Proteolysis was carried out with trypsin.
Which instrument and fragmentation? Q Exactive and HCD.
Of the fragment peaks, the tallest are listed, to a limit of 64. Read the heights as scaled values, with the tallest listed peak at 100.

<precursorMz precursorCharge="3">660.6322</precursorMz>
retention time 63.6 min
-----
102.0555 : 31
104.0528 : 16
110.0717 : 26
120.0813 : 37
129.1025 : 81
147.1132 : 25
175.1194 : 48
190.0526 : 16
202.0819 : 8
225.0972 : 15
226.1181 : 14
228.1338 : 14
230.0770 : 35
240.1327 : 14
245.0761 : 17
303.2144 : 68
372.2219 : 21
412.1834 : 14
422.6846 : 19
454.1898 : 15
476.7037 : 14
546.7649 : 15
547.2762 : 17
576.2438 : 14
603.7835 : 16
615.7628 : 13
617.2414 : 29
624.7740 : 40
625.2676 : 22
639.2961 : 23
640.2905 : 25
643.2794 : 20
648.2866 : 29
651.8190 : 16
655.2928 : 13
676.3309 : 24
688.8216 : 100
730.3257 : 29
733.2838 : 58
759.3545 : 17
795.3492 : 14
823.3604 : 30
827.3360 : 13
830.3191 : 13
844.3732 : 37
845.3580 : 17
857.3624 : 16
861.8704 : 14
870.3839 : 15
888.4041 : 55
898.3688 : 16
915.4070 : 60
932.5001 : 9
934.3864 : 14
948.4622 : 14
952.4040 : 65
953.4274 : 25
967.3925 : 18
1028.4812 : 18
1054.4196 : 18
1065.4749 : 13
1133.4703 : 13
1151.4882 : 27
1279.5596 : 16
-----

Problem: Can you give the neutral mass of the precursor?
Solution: First m/z − 1.00728, then × 3: 1978.875 Da.

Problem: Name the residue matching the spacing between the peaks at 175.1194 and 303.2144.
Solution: The spacing comes out at 128.0950. That corresponds to lysine (K), residue mass 128.0950.

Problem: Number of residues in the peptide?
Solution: A total of 16 residues.

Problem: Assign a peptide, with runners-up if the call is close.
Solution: KEDEDINAIEM[Oxidation]EEDKR, probability 99%

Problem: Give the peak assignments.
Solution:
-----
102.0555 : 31 imm. E
104.0528 : 16 imm. M
110.0717 : 26 none
120.0813 : 37 none
129.1025 : 81 none
147.1132 : 25 none
175.1194 : 48 y(1)
190.0526 : 16 none
202.0819 : 8 none
225.0972 : 15 none
226.1181 : 14 none
228.1338 : 14 none
230.0770 : 35 none
240.1327 : 14 b(2)-H2O
245.0761 : 17 none
303.2144 : 68 y(2)
372.2219 : 21 none
412.1834 : 14 y(6)++
422.6846 : 19 b(7)++
454.1898 : 15 none
476.7037 : 14 y(7)++
546.7649 : 15 none
547.2762 : 17 y(4)
576.2438 : 14 none
603.7835 : 16 none
615.7628 : 13 none
617.2414 : 29 b(5)
624.7740 : 40 none
625.2676 : 22 none
639.2961 : 23 parent-CH4SO+++
640.2905 : 25 none
643.2794 : 20 none
648.2866 : 29 none
651.8190 : 16 none
655.2928 : 13 none
676.3309 : 24 y(5)
688.8216 : 100 none
730.3257 : 29 b(6)
733.2838 : 58 none
759.3545 : 17 none
795.3492 : 14 y(13)-H2O++
823.3604 : 30 y(6)
827.3360 : 13 b(7)-NH3
830.3191 : 13 none
844.3732 : 37 b(7)
845.3580 : 17 none
857.3624 : 16 none
861.8704 : 14 y(14)++
870.3839 : 15 none
888.4041 : 55 y(7)-CH4SO
898.3688 : 16 b(8)-NH3
915.4070 : 60 b(8)
932.5001 : 9 none
934.3864 : 14 y(7)-H2O
948.4622 : 14 none
952.4040 : 65 y(7)
953.4274 : 25 none
967.3925 : 18 none
1028.4812 : 18 b(9)
1054.4196 : 18 none
1065.4749 : 13 y(8)
1133.4703 : 13 none
1151.4882 : 27 none
1279.5596 : 16 none
-----

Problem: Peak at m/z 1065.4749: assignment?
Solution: m/z 1065.4749 is labelled y(8), which refers to the last 8 residues (IEMEEDKR), charge 1+.

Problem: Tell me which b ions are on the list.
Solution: b5, b6, b7, b8 and b9.

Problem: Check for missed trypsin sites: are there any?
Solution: missed=2; after K1 and K15.

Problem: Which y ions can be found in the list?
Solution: y1, y2, y4, y5, y6, y7, y8 and y14.